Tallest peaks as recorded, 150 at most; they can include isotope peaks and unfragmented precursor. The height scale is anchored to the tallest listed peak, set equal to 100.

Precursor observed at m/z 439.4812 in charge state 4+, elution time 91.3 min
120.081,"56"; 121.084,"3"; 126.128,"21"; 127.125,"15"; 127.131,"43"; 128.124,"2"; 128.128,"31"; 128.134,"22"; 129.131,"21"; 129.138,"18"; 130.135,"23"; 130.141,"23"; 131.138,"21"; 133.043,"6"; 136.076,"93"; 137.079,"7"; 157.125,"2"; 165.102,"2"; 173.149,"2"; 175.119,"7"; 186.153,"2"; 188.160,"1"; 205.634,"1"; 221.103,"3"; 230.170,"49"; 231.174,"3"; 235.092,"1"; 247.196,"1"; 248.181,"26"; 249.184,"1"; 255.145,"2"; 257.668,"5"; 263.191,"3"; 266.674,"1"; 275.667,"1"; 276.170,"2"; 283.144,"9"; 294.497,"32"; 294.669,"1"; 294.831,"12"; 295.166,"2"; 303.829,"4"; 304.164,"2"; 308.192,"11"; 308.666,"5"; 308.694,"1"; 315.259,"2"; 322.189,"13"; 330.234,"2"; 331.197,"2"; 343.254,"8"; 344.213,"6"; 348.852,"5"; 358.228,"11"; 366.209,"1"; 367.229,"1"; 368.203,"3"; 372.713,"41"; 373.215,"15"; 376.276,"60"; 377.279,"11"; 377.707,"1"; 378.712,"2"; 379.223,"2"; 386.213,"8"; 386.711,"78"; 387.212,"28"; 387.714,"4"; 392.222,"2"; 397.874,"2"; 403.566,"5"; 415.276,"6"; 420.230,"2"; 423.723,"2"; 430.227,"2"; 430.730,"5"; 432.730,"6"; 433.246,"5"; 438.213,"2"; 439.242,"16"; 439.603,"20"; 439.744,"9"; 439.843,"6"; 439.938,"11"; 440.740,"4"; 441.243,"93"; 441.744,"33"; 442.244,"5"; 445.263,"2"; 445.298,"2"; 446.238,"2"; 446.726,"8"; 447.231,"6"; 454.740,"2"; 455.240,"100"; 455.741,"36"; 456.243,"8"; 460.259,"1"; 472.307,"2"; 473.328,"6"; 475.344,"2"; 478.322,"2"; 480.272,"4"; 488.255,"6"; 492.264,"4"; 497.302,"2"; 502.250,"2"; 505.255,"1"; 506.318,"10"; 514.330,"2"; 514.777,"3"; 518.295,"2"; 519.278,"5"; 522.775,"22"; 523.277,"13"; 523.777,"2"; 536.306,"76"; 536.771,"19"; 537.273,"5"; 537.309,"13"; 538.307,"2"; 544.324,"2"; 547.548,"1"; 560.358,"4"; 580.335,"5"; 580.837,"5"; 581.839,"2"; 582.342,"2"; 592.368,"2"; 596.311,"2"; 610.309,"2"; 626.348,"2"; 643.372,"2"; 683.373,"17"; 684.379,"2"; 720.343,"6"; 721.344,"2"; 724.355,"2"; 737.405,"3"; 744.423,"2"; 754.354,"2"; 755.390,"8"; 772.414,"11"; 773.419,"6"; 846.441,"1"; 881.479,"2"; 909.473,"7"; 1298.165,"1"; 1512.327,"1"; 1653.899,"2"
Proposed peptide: [+229.1629]-QREEHYFC[+57.0215]K[+229.1629] (near certain, 99%)
PTMs: a TMT 6/10/11-plex tag on the N-terminus, carbamidomethylation on C8 and a TMT 6/10/11-plex tag on K9
Chemical formula: C72[13C]8H121N19[15N]2O21S
Theoretical neutral mass: 1753.8976 Da
Intensity explained: 63%
Backbone bonds with an ion: 8 of 8
Protein match: ADP-ribose glycohydrolase MACROD1 (MACROD1, Q9BQ69)
Order taken from the database: none
Fragment ions:
120.081	imm F
121.084	imm F isotope
126.128	reporter
127.125	reporter
127.131	reporter
128.124	reporter
128.128	reporter
128.134	reporter
129.131	reporter
129.138	reporter
130.135	reporter
130.141	reporter
131.138	reporter
133.043	imm C(cam)
136.076	imm Y
137.079	imm Y isotope
230.170	cleaved tag
231.174	cleaved tag isotope
257.668	b2++
303.829	b5+++
304.164	b5+++ isotope
322.189	b3++
330.234	a1+
358.228	b1+
376.276	y1+
377.279	y1+ isotope
377.707	b4-H2O++
386.711	b4++
387.212	b4++ isotope
387.714	b4++ 2nd isotope
423.723	y4++
446.238	b5-H2O++
446.726	b5-NH3++
447.231	b5-NH3++ isotope
455.240	b5++
455.741	b5++ isotope
456.243	b5++ 2nd isotope
497.302	b2-NH3+
514.330	b2+
518.295	y2-H2O+
519.278	y2-NH3+
536.306	y2+
536.771	b6++
537.273	b6++ isotope
537.309	y2+ isotope
610.309	b7++
626.348	b3-NH3+
643.372	b3+
683.373	y3+
684.379	y3+ isotope
744.423	a4+
755.390	b4-NH3+
772.414	b4+
773.419	b4+ isotope
846.441	y4+
881.479	a5+
909.473	b5+

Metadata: Species sampled: Homo sapiens. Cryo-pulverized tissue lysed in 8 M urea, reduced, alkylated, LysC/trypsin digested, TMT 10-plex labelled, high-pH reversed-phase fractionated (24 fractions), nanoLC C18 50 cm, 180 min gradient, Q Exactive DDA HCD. The sample: material: lung tissue; clinical group: never-smoker lung adenocarcinoma without EGFR or ALK alteration; extract: tryptic peptides, high-pH reversed-phase fraction, global proteome; fraction: 11. The peptides come from proteins digested with trypsin. Instrument = Q Exactive; fragmentation = HCD.